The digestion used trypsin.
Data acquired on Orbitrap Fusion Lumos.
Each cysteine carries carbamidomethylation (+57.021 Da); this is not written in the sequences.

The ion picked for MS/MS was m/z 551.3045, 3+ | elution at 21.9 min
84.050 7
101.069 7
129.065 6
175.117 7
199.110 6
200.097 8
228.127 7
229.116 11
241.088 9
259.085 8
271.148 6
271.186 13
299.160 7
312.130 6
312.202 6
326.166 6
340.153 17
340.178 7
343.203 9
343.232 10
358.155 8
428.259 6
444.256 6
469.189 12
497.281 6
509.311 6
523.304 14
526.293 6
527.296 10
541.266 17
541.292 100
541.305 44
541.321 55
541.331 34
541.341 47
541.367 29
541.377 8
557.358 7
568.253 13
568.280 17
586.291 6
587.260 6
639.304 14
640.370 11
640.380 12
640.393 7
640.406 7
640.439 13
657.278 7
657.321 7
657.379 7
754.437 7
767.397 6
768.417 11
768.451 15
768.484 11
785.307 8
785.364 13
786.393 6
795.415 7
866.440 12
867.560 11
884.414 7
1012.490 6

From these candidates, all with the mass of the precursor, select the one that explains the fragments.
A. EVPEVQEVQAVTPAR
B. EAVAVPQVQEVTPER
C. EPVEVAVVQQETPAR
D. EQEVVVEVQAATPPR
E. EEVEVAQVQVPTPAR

Candidate E: EEVEVAQVQVPTPAR. Ion types: b and y; matched: 5 for A, 1 for B, 4 for C, 3 for D and 14 for E.

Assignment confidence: 99%
Fragment assignments:
101.069 imm. Q
175.117 y1
241.088 b2-H2O
259.085 b2
271.148 y5^2
340.153 b3-H2O
343.203 y3
358.155 b3
444.256 y4
469.189 b4-H2O
523.304 y5-H2O
541.305 y5
568.253 b5-H2O
586.291 b5
639.304 b6-H2O
640.380 y6
657.321 b6
768.451 y7
785.364 b7
866.440 b8-H2O
884.414 b8
1012.490 b9